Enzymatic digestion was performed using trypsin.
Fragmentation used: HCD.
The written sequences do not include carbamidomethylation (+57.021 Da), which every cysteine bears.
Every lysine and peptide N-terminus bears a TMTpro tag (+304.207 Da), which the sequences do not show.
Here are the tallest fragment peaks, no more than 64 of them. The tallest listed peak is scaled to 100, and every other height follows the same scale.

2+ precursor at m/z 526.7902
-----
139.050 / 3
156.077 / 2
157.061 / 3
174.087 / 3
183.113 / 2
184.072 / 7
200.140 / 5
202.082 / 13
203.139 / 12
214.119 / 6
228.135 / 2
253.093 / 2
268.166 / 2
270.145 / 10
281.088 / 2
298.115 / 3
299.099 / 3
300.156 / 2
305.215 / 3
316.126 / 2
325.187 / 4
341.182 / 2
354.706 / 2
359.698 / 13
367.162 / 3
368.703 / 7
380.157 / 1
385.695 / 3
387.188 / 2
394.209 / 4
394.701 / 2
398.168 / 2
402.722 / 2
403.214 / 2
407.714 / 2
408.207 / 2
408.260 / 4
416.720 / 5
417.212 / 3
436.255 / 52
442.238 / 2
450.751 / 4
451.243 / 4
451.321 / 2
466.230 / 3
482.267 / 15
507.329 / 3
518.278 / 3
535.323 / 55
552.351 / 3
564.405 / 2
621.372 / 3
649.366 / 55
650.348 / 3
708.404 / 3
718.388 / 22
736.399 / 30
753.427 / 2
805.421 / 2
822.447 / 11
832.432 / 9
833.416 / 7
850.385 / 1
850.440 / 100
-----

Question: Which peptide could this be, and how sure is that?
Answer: MVNSNLA - 95%

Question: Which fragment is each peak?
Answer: 174.087 int(NS-CO), 184.072 int(NS-H2O), 200.140 int(NL-CO), 202.082 int(NS), 203.139 y2, 214.119 int(VN), 228.135 int(NL), 298.115 int(NSN-H2O), 300.156 y3-NH3, 305.215 cleaved tag, 316.126 int(NSN), 387.188 y4-NH3, 408.260 a1, 436.255 b1, 507.329 a2, 518.278 p-NH3^2+, 535.323 b2, 621.372 a3, 649.366 b3, 708.404 a4, 718.388 b4-H2O, 736.399 b4, 822.447 a5, 832.432 b5-H2O, 833.416 b5-NH3, 850.440 b5

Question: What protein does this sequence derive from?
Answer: Pyruvate dehydrogenase E1 component subunit alpha, somatic form, mitochondrial (Pdha1, P35486), residues 324 to 330.

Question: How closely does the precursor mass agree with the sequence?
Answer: Since the calculated m/z is 526.7901, the error works out to +0.2 ppm.

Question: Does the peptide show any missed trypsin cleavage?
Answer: It has none.

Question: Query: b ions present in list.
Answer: b1, b2, b3, b4 and b5.